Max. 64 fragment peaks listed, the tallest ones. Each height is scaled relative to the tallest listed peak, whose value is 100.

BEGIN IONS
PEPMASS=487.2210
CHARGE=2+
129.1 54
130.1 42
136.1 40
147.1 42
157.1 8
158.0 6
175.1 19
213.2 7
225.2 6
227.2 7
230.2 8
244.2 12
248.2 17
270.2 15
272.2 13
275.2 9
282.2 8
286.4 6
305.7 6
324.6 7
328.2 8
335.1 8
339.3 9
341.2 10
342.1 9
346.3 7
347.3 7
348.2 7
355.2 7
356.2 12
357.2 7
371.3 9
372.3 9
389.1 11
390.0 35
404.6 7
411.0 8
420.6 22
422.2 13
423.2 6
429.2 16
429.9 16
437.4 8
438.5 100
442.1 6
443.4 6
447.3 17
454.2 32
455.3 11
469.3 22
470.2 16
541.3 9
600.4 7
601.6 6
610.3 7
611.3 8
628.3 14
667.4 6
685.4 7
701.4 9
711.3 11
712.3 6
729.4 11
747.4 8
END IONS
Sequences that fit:
* RLS(+79.97)DSSTK, 0.80
* RLSDS(+79.97)STK, 0.15
Same sequence; the site is what is uncertain.
Species: Mus musculus
Precursor neutral mass: 972.427 Da
Marked peaks (first sequence): 129.1 a1 or y1-H2O, 147.1 y1, 230.2 y2-H2O, 248.2 y2, 270.2 b2, 335.1 y3, 339.3 b3-H3PO4, 422.2 y4, 437.4 b3, 438.5 parent-H3PO4^2+, 454.2 b4-H3PO4, 455.3 b4-H3PO4 13C, 541.3 b5-H3PO4, 611.3 a5, 628.3 b6-H3PO4, 729.4 b7-H3PO4

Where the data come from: The sample was obtained from Mus musculus. MS instrument: Orbitrap Fusion Lumos. Low-resolution MS/MS; allow 0.5 m/z on fragment masses.